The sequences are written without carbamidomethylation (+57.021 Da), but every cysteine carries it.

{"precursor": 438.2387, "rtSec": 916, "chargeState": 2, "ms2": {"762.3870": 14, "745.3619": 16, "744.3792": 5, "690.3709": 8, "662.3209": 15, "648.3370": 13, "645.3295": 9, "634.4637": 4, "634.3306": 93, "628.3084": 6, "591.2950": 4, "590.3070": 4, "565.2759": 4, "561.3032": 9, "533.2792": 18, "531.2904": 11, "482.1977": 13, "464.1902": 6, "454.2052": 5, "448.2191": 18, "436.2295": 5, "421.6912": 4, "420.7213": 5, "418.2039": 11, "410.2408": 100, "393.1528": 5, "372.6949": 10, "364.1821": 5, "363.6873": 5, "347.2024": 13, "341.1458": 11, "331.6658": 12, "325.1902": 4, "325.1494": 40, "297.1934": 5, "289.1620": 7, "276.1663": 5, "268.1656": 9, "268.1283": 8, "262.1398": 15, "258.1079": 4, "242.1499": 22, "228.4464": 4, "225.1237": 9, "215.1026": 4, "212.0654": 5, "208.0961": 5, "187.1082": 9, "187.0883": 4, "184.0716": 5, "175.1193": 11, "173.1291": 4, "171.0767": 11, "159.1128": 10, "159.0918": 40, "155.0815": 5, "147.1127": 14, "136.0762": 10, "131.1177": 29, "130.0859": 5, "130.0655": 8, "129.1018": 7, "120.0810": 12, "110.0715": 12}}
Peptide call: LQTWATR 99%
Chemical formula: C39H62N12O11
Precursor error: -3.7 ppm
Matched intensity: 32%
Cleavages seen: 6 of 6
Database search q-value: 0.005
Assignments:
  159.0918 Imm-W
  175.1193 y1
  225.1237 b2-NH3
  242.1499 b2
  276.1663 y2
  325.1902 b3-H2O
  347.2024 y3
  372.6949 y6-H2O++
  533.2792 y4
  634.3306 y5
  744.3792 y6-H2O
  745.3619 y6-NH3
  762.3870 y6

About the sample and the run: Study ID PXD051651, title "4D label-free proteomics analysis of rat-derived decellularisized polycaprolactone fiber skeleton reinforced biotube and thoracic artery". The sample comes from Rattus norvegicus. Sample details: material: decellularized polycaprolactone fiber reinforced biotube. The digesting enzyme was trypsin. Recorded with HCD fragmentation (instrument: Orbitrap Fusion).